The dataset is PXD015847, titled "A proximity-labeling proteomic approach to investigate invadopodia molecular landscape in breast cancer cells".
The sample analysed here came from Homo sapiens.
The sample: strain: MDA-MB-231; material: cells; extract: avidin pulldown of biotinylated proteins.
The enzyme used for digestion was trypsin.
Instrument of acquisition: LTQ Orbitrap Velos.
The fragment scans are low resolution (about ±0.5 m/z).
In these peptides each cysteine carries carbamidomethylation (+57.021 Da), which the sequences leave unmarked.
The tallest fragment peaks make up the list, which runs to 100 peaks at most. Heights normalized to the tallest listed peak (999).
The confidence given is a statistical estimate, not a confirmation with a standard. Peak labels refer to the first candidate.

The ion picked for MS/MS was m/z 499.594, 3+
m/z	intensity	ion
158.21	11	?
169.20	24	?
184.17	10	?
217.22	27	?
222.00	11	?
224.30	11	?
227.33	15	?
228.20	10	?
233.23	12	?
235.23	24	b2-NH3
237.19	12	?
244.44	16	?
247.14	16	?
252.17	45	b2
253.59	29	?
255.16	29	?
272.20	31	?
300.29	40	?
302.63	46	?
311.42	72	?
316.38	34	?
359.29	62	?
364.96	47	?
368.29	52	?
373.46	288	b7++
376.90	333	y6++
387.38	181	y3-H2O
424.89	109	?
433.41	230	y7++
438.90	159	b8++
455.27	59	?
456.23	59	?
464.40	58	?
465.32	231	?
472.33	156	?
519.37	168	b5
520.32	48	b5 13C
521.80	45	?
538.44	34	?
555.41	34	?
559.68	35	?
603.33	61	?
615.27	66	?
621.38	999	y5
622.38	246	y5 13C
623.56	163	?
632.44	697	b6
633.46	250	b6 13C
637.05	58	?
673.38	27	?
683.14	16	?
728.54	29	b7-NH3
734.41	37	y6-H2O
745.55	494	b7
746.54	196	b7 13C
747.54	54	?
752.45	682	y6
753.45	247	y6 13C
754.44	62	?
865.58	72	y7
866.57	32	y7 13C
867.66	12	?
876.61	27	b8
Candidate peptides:
  NHPGLLLMDTT[Dehydrated]FR 0.45
  NHPGLLLMDT[Dehydrated]TFR 0.40
  something unlisted 0.15